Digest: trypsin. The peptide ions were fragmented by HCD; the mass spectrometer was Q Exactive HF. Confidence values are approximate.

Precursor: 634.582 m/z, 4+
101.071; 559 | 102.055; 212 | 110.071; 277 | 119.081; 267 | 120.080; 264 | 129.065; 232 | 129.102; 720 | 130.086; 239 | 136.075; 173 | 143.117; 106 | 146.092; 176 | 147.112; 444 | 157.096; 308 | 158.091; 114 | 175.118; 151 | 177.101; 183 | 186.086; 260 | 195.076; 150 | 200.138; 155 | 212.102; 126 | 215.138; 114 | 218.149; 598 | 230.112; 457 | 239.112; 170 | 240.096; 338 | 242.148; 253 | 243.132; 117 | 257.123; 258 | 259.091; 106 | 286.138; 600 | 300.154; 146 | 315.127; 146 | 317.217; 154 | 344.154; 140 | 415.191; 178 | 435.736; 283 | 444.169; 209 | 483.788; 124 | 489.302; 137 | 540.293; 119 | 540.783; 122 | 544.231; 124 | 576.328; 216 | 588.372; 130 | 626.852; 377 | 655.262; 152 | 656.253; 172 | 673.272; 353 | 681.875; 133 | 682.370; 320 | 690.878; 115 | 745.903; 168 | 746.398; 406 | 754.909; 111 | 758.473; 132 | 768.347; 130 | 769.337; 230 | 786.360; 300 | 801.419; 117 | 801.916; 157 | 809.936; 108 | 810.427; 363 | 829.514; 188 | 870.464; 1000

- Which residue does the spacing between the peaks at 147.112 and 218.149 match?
  Difference 71.037, in line with alanine (A) (residue mass 71.037).

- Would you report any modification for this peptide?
  None to report.

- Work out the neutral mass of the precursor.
  2534.299 Da [(m/z − 1.00728) × 4].

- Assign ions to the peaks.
  147.112 = y1; 218.149 = y2; 317.217 = y3; 489.302 = y5; 588.372 = y6; 758.473 = y8; 829.514 = y9; 483.788 = y10++; 576.328 = y13++; 626.852 = y14++; 690.878 = y15++; 754.909 = y16++; 230.112 = b2; 344.154 = b3; 415.191 = b4; 544.231 = b5; 673.272 = b6; 786.360 = b7; 129.102 = y1-H2O; 130.086 = y1-NH3; 200.138 = y2-H2O; 681.875 = y15-H2O++; 682.370 = y15-NH3++; 745.903 = y16-H2O++; 746.398 = y16-NH3++; 809.936 = y17-H2O++; 810.427 = y17-NH3++; 212.102 = b2-H2O; 655.262 = b6-H2O; 656.253 = b6-NH3; 768.347 = b7-H2O; 769.337 = b7-NH3; 129.065 = internal-GA; 158.091 = internal-NA-CO; 186.086 = internal-NA; 215.138 = internal-EI-CO; 242.148 = internal-IQ; 243.132 = internal-EI; 257.123 = internal-QQ; 259.091 = internal-EE; 315.127 = internal-NAE; 444.169 = internal-NAEE; 101.071 = imm. Q; 102.055 = imm. E; 110.071 = imm. H

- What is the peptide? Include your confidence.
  {"TQNAEEIIQQQTGGAHAAVVTAVAK": "99%"}

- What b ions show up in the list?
  b2, b3, b4, b5, b6 and b7.